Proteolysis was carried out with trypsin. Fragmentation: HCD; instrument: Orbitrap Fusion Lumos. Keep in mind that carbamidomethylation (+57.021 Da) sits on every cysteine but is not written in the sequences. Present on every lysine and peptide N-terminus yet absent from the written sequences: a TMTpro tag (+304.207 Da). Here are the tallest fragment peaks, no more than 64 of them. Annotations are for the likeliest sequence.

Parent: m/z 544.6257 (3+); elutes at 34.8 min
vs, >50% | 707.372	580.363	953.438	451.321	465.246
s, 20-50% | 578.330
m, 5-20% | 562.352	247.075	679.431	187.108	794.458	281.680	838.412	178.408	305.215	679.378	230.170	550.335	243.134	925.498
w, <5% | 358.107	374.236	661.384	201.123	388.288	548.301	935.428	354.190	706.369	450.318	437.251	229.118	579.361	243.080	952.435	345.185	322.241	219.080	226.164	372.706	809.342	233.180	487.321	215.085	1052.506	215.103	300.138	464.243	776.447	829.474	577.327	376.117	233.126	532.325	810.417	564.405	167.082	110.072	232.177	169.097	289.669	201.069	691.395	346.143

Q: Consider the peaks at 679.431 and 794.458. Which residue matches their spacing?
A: The gap comes to 115.027. The residue that fits is aspartate (D), residue mass 115.027.

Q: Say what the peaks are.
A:
451.321,y1
226.164,y1²⁺
580.363,y2
679.431,y3
794.458,y4
925.498,y5
465.246,b1
578.330,b2
707.372,b3
838.412,b4
953.438,b5
1052.506,b6
562.352,y2-H2O
281.680,y2-H2O²⁺
776.447,y4-H2O
935.428,b5-H2O
437.251,a1
550.335,a2
679.378,a3
810.417,a4
187.108,int. DV-CO
201.123,int. VE-CO
215.103,int. DV
219.080,int. MD-CO
229.118,int. VE
243.134,int. LE
247.075,int. MD
346.143,int. MDV
358.107,int. EMD-H2O
376.117,int. EMD
305.215,intact tag

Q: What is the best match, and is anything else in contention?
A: CLEMDVEK
Chance of being right: 99%

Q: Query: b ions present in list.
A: b1, b2, b3, b4, b5 and b6.

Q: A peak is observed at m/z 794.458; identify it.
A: What appears at m/z 794.458 is y4, namely the last 4 residues (DVEK), charge 1+.

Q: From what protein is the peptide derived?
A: Serine/threonine-protein kinase PAK 1 (PAK1, Q13153), residues 501 to 508; number of other genes with the same peptide: 1.